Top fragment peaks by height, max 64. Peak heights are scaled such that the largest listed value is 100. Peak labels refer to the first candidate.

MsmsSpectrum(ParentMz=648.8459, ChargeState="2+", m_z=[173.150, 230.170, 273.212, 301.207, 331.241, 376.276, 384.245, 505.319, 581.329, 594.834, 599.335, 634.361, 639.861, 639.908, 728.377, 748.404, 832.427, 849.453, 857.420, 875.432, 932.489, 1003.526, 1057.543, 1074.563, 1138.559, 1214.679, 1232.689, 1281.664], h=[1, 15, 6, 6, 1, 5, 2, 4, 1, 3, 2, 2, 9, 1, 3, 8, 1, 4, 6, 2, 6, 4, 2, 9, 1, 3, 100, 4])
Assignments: {"y1+ +K(tmt)": 376.28, "y2+ +E": 505.32, "y3+ +E": 634.36, "y4+ +N": 748.40, "y5+ +T": 849.45, "b1+ +(tmt)-A": 301.21, "y5-NH3+": 832.43, "y6-CH4SO+": 932.49, "b2-CH4SO+": 384.25, "b4-CH4SO+": 599.34, "b5-CH4SO+": 728.38, "b6-CH4SO+": 857.42, "a1+": 273.21, "tag ion": 230.17}
Peptide call: (tmt)-AM(ox)TNEEK(tmt)
Estimated confidence: 0.99
Also possible: n/a
Formula: C48[13C]8H95N11[15N]2O19S; Error: -1.9 ppm; Bond coverage: 6 of 6; Order not shown by the fragments: none

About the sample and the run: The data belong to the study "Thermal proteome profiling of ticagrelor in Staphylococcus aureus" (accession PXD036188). organism=Staphylococcus aureus. Cleaved with trypsin. Data acquired on Q Exactive.